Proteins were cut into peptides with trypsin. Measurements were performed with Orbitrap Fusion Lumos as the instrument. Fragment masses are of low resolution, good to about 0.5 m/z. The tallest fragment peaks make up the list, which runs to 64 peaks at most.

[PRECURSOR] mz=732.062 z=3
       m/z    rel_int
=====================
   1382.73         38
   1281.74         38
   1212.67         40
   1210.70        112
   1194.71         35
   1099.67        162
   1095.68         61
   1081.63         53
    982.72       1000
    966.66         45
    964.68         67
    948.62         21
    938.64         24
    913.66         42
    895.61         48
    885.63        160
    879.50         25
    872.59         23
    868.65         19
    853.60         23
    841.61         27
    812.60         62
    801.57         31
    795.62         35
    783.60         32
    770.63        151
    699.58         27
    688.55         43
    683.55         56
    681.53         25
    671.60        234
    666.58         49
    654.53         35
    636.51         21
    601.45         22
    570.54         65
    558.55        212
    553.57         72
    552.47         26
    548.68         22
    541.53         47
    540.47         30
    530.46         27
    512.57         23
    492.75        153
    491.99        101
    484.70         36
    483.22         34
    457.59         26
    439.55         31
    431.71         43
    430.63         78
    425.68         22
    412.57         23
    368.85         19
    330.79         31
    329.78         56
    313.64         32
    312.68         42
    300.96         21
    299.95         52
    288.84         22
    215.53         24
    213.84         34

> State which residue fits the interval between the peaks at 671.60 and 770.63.
It works out to 99.03, which fits valine (V) (residue mass 99.07).

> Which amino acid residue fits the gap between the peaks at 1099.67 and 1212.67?
Taking the difference yields 113.00, in agreement with leucine or isoleucine (L/I), residue mass 113.08.

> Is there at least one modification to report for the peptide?
No, there is none to report.

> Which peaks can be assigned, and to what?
{"491.99": "y9++", "492.75": "b10++", "540.47": "y5-H2O", "548.68": "y10++", "552.47": "b6-H2O", "558.55": "y5", "570.54": "b6", "654.53": "y6-NH3", "666.58": "b7-NH3", "671.60": "y6", "683.55": "b7", "770.63": "y7", "795.62": "b8-NH3", "812.60": "b8", "868.65": "y8-NH3", "885.63": "y8", "895.61": "b9-H2O", "913.66": "b9", "948.62": "y18++", "964.68": "y9-H2O", "966.66": "b10-H2O", "982.72": "y9", "1095.68": "y10", "1099.67": "b11", "1210.70": "y11", "1212.67": "b12", "1281.74": "y12", "1382.73": "y13"}

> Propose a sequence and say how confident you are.
1. LNALSALETADLPDVIQTPGR: 99%

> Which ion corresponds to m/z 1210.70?
That peak, m/z 1210.70, is y11: the last 11 residues (DLPDVIQTPGR), charge 1+.

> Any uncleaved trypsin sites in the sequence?
Missed cleavages: none.